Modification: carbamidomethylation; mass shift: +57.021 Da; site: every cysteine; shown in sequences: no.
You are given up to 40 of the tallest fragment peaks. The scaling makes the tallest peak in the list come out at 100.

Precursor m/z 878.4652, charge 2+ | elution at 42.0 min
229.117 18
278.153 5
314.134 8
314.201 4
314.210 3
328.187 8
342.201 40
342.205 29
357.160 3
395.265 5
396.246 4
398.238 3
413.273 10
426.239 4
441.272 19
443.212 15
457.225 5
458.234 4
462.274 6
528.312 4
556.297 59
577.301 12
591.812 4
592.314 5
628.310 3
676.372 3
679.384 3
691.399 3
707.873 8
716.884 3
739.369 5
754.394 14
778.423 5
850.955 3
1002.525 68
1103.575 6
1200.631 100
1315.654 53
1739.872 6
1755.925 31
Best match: LDIVDPTPQTVDALMK
Match probability: 0.99
Other possibilities: none in contention
Modified residues: none; Mass error: +1.9 ppm; Matched intensity: 83%; Bond coverage: 10 of 15; From protein: Small ribosomal subunit protein uS10 (rpsJ, B8H4D3); Precursor neutral mass: 1754.916 Da; Order not shown by the fragments: L1-D2, P8-T10, A13-L14, M15-K16
Annotated peaks:
229.117 18 b2
278.153 5 y2
314.134 8 DPT internal
314.201 4 ?
314.210 3 a3
328.187 8 DIV internal
342.201 40 b3
342.205 29 ?
357.160 3 ?
395.265 5 ?
396.246 4 ?
398.238 3 ?
413.273 10 a4
426.239 4 ?
441.272 19 b4
443.212 15 DIVD internal
457.225 5 ?
458.234 4 ?
462.274 6 y4
528.312 4 ?
556.297 59 b5
577.301 12 y5
591.812 4 y11-H2O²⁺
592.314 5 y11-NH3²⁺
628.310 3 ?
676.372 3 y6
679.384 3 ?
691.399 3 ?
707.873 8 y13²⁺
716.884 3 ?
739.369 5 ?
754.394 14 b7
778.423 5 ?
850.955 3 ?
1002.525 68 y9
1103.575 6 y10
1200.631 100 y11
1315.654 53 y12
1739.872 6 ?
1755.925 31 prec

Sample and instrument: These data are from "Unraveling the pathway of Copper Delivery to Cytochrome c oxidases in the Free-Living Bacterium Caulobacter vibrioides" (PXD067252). Sample origin: Caulobacter vibrioides NA1000. Sample conditions: strain: NA1000; material: whole cells. Proteins were proteolysed with trypsin. Acquisition instrument: timsTOF Pro.